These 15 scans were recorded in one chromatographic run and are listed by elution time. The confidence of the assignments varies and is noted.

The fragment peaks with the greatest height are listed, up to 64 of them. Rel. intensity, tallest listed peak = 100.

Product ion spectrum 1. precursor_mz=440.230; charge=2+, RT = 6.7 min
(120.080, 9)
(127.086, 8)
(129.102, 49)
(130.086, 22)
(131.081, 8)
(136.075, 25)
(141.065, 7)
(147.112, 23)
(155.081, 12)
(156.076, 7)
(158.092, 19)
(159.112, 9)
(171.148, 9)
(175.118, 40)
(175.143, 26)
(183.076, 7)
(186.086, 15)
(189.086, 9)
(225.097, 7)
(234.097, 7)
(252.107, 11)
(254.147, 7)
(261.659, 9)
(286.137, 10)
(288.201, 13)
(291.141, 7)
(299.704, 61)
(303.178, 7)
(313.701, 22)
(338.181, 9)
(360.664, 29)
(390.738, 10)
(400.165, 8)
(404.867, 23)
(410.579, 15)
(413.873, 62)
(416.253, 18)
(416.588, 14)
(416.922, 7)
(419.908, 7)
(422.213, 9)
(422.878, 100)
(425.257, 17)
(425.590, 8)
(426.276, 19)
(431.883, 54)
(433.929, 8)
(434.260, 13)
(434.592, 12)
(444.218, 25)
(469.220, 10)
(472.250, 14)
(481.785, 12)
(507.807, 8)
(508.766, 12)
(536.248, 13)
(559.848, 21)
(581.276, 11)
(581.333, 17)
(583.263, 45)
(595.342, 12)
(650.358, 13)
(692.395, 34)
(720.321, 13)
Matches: unknown

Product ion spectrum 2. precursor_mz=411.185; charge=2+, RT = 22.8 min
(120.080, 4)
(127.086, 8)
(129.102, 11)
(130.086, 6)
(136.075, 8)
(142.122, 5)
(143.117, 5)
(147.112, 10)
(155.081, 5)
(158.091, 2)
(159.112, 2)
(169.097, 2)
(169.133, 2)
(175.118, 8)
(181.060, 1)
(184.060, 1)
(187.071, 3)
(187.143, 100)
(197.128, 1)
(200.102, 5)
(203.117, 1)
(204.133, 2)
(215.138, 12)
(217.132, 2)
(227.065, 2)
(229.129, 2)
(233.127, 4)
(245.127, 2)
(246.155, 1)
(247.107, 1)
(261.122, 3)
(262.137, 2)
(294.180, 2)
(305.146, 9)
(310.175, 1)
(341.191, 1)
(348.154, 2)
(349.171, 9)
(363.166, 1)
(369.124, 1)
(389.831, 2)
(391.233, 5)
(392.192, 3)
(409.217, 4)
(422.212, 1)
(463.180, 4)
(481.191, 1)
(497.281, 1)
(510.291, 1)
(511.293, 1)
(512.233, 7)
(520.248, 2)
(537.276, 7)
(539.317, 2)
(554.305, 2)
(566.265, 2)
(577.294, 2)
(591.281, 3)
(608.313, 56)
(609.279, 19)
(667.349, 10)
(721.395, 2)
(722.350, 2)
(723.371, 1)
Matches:
* EDGEPFK, 65%
* none of these, 35%
Peak assignments: 120.080 is F immonium, 129.102 is y1-H2O, 130.086 is y1-NH3, 147.112 is y1, 227.065 is b2-H2O, 294.180 is y2, 391.233 is y3, 577.294 is y5
Probably mixed in: TIAQYAR, 2+, precursor 411.72. Ions: 175.118 is y1, 215.138 is b2, 246.155 is y2, 409.217 is y3, 537.276 is y4, 608.313 is y5, 721.395 is y6

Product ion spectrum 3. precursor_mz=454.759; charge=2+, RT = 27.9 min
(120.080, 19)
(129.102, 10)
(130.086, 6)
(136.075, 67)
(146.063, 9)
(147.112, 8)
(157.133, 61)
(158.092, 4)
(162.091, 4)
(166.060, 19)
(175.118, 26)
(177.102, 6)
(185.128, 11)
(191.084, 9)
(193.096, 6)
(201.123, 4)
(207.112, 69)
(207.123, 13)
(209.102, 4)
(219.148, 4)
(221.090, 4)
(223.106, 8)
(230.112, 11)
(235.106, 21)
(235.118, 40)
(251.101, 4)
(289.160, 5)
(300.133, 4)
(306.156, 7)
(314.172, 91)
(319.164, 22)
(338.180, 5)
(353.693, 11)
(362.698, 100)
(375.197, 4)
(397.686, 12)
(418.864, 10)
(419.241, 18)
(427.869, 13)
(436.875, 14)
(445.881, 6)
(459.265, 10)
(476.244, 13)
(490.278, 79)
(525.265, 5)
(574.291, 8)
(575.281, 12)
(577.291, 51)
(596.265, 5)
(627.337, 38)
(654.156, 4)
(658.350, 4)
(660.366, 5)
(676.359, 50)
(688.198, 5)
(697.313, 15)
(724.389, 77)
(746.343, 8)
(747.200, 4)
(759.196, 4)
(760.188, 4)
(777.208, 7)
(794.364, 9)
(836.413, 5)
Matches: not identified

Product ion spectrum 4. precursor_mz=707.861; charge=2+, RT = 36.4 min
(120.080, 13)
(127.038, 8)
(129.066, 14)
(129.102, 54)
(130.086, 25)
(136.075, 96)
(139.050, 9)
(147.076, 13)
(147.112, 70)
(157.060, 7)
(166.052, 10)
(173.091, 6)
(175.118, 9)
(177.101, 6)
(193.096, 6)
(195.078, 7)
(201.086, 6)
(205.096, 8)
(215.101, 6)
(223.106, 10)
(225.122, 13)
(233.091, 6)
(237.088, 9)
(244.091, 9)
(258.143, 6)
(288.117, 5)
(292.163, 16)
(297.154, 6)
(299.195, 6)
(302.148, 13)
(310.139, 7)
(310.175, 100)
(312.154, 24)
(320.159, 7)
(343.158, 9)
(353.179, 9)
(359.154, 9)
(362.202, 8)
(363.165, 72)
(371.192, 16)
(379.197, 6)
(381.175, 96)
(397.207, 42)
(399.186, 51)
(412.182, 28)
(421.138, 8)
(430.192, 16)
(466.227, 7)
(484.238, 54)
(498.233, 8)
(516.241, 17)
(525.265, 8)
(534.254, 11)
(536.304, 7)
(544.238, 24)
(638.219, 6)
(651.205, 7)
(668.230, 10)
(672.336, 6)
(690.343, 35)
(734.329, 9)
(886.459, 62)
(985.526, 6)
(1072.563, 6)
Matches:
* VDQSVPANEISQK, 90%
From protein: Small ribosomal subunit protein mS31 (Mrps31, Q61733)
Peak assignments: 129.102 is y1-H2O, 130.086 is y1-NH3, 147.112 is y1, 215.101 is b2, 258.143 is y2-NH3, 343.158 is b3, 362.202 is y3, 412.182 is b4-H2O, 430.192 is b4, 886.459 is y8, 985.526 is y9, 1072.563 is y10

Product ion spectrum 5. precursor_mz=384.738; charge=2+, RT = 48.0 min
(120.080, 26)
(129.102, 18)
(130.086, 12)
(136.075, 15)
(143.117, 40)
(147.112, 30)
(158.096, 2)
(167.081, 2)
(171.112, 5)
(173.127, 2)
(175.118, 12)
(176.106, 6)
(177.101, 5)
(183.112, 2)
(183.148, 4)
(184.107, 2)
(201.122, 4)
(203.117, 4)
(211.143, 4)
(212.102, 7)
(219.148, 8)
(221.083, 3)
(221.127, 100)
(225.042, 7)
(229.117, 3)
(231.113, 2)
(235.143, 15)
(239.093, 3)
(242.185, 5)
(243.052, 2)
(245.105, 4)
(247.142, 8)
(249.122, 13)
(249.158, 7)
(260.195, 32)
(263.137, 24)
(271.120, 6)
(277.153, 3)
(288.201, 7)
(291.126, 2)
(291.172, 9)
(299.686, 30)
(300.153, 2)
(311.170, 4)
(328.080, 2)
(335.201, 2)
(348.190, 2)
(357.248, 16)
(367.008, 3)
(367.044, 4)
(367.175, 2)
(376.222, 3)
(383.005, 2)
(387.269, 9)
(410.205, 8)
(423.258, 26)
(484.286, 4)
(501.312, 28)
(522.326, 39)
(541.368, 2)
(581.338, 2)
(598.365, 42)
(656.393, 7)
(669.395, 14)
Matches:
* GIPNVLR, 85%
* none of these, 15%
From protein: Cytochrome b-c1 complex subunit 8 (Uqcrq, Q9CQ69)
Peak assignments: 143.117 is a2, 171.112 is b2, 175.118 is y1, 288.201 is y2, 291.172 is y5-NH3++, 299.686 is y5++, 311.170 is int(PNV), 376.222 is precursor-NH3++, 387.269 is y3, 484.286 is y4-NH3, 501.312 is y4, 581.338 is y5-NH3, 598.365 is y5

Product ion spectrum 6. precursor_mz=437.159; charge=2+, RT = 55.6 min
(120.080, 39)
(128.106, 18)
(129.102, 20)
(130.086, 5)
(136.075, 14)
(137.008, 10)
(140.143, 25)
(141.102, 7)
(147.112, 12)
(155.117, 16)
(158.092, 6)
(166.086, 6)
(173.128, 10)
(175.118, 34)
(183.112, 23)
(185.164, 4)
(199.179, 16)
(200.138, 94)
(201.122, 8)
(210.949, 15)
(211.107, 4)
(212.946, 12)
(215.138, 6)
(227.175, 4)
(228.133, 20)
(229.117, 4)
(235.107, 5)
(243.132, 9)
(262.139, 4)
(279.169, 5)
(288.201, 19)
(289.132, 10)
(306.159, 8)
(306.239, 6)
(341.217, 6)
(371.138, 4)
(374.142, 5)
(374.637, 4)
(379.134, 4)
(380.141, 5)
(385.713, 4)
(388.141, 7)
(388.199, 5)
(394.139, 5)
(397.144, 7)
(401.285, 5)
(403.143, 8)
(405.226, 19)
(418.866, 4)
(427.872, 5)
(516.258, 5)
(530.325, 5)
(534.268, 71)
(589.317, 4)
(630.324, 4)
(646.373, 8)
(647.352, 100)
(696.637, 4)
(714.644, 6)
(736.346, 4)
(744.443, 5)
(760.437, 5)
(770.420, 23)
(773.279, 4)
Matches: none found

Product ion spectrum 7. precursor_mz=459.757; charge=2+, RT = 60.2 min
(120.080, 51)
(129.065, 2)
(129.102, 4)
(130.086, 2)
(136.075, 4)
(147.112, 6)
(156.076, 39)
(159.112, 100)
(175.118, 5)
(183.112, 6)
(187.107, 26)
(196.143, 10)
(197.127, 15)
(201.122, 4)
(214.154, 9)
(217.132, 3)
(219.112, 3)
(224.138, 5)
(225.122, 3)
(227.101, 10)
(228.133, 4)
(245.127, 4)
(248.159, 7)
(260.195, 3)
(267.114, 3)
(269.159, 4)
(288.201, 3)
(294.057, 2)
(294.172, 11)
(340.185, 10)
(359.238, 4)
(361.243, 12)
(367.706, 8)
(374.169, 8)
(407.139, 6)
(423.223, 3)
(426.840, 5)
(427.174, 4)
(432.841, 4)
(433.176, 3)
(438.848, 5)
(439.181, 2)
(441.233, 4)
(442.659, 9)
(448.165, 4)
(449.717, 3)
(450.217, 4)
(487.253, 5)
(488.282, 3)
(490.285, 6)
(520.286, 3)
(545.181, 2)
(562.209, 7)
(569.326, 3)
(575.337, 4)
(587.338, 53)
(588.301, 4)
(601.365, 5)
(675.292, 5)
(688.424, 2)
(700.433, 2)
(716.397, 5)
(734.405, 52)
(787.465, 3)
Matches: unknown

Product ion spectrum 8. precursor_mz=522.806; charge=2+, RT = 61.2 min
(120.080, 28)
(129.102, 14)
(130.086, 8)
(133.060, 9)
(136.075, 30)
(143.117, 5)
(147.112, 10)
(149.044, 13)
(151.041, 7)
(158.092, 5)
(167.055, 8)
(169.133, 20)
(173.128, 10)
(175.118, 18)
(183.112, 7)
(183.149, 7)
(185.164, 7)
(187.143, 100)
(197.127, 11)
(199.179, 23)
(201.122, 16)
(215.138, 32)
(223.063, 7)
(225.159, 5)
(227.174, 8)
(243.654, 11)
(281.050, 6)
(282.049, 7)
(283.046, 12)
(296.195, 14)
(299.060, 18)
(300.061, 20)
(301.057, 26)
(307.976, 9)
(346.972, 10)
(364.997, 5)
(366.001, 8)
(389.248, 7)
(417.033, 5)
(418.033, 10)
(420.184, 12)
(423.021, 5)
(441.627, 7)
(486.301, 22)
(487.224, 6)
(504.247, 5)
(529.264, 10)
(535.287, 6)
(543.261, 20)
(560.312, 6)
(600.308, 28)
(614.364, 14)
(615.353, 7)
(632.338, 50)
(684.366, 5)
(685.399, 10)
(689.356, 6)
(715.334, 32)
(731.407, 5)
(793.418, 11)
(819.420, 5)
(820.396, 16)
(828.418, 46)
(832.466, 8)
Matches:
* ISLVPPYQK, 90%
From protein: Protein phosphatase 1 regulatory subunit 3A (Ppp1r3a, Q99MR9)
Peak assignments: 129.102 is y1-H2O, 130.086 is y1-NH3, 136.075 is Y immonium, 147.112 is y1, 173.128 is a2, 183.112 is b2-H2O, 201.122 is b2, 296.195 is b3-H2O, 535.287 is y4, 632.338 is y5, 731.407 is y6

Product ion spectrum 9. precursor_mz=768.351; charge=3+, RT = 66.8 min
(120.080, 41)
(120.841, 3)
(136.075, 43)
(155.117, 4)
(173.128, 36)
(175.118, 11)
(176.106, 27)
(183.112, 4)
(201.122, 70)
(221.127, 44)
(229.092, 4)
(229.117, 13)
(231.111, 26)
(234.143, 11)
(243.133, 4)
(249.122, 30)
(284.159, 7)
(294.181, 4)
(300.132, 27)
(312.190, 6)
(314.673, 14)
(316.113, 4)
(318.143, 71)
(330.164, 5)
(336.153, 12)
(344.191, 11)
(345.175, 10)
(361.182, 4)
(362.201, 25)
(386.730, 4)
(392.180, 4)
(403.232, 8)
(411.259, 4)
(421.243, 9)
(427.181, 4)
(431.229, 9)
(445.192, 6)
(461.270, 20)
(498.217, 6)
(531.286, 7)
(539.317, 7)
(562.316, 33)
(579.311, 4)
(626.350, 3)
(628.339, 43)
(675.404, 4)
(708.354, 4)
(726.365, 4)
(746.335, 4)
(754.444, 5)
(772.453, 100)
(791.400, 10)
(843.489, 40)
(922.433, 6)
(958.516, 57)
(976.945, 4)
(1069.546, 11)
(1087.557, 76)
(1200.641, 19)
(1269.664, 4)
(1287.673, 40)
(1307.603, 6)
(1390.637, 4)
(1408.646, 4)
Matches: unidentified

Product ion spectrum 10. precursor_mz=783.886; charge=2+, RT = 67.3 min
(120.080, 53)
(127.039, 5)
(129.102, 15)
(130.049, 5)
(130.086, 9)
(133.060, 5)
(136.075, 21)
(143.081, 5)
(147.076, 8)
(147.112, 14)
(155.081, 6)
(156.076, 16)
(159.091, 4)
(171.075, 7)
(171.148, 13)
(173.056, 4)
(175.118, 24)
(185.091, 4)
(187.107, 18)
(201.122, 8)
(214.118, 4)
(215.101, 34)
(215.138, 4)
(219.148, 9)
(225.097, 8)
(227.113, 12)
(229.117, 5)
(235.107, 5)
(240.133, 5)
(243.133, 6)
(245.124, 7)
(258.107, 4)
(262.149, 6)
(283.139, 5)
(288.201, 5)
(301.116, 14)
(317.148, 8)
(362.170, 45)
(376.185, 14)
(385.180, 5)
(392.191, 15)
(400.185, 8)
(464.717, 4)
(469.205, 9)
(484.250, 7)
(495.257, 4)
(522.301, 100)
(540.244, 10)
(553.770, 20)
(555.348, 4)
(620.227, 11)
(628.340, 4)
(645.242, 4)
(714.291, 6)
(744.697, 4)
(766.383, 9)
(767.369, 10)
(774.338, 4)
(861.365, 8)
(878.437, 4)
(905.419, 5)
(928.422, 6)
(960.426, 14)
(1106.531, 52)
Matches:
* DVFVPDDKEEFVK, 70%
* none of these, 30%
Peak assignments: 120.080 is F immonium, 129.102 is y1-H2O, 130.086 is y1-NH3, 147.112 is y1, 187.107 is a2, 215.101 is b2, 362.170 is b3, 376.185 is int(EFV), 553.770 is y9++, 714.291 is int(PDDKEE), 1106.531 is y9

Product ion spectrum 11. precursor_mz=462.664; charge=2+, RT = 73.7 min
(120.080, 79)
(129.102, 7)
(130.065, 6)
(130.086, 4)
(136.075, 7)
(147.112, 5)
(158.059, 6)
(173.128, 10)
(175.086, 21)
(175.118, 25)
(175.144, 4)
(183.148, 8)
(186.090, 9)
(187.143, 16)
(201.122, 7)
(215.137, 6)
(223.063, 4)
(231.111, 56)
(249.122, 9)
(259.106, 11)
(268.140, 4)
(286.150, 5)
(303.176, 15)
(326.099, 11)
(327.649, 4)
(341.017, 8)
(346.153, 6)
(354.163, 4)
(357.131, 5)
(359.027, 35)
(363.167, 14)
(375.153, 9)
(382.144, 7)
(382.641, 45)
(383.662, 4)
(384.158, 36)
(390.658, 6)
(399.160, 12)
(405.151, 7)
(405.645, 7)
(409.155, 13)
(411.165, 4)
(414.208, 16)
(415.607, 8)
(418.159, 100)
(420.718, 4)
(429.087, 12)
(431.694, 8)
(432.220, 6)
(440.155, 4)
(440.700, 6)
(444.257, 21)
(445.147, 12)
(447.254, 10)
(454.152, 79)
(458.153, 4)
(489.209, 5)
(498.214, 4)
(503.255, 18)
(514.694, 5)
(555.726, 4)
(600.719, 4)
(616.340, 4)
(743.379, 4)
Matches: not identified

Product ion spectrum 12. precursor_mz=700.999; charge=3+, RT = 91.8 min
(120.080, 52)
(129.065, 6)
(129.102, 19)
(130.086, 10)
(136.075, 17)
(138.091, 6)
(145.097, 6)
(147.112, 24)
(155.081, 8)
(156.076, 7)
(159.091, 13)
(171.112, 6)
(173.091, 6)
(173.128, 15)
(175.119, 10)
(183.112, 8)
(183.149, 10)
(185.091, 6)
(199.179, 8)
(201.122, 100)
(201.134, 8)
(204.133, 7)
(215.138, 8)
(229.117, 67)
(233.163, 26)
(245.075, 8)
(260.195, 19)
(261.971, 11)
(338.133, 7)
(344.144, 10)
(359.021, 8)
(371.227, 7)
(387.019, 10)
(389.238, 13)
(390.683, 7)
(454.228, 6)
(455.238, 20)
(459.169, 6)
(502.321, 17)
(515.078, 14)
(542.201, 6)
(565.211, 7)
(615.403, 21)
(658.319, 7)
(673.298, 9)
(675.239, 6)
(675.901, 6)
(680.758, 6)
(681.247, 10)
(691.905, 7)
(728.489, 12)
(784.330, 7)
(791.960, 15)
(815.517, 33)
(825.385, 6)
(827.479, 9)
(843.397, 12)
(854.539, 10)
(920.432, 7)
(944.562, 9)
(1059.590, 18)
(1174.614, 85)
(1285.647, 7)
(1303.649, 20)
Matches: unknown
Some peaks fit a peptide that may have been co-isolated: VEDDESLLLELK, 2+, precursor 701.87. Ions: 147.112 is y1, 229.117 is b2, 260.195 is y2, 344.144 is b3, 389.238 is y3, 459.169 is b4, 502.321 is y4, 728.489 is y6, 944.562 is y8, 1059.590 is y9, 1174.614 is y10

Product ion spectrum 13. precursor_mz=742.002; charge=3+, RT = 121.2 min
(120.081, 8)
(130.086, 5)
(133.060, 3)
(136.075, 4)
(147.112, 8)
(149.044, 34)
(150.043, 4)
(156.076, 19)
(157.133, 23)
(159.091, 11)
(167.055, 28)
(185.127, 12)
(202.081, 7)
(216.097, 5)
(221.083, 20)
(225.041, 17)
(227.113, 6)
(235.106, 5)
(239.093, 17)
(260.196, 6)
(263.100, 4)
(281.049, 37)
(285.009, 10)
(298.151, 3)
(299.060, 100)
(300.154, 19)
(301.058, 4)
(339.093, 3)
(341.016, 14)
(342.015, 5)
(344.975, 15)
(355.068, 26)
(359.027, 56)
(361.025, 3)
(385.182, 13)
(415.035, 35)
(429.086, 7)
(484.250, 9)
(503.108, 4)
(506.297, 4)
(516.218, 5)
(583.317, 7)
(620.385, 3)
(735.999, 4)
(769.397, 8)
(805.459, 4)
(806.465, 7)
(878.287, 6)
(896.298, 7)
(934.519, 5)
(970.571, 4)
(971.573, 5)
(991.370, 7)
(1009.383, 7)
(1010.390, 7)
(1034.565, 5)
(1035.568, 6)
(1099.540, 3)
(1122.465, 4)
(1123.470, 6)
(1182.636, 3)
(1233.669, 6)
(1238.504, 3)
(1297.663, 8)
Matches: unassigned

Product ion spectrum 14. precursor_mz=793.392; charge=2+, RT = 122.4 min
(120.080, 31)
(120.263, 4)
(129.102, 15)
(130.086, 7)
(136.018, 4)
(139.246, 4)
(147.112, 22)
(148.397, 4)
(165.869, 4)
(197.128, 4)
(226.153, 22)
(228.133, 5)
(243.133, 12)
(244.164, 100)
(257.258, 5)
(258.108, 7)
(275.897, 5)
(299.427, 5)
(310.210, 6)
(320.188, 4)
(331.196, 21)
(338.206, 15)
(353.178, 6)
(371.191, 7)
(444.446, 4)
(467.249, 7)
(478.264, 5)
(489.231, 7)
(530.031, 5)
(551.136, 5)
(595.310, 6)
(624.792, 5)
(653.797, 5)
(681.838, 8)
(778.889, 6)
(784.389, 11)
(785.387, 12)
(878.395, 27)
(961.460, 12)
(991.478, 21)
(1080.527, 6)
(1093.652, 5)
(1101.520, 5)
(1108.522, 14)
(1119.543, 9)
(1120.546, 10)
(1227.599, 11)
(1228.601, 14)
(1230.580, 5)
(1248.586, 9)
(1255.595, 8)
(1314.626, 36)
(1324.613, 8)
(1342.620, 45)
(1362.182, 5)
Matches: unidentified

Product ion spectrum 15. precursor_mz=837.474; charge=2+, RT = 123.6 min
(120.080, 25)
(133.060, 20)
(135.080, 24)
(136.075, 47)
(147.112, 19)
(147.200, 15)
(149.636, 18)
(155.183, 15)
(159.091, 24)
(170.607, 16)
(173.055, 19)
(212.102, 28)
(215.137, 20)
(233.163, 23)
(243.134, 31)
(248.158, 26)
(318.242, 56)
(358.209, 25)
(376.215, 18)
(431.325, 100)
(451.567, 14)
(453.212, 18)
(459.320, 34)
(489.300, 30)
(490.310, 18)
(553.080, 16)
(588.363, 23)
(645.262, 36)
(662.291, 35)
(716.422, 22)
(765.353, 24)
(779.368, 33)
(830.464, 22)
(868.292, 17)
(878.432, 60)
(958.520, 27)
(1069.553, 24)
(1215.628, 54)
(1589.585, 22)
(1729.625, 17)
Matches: unassigned

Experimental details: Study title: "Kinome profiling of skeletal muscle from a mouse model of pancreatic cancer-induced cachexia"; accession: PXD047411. Sample organism: Mus musculus. The study examines how pancreatic cancer-induced cachexia changes the active kinome of skeletal muscle. Mice received orthotopic pancreatic cancer cells or a sham surgery. Quadriceps muscle was collected when tumour-bearing mice showed cachexia and was profiled by kinase inhibitor bead enrichment and LC-MS/MS. Digestion enzyme: trypsin. Run on Q Exactive HF, fragmented with HCD.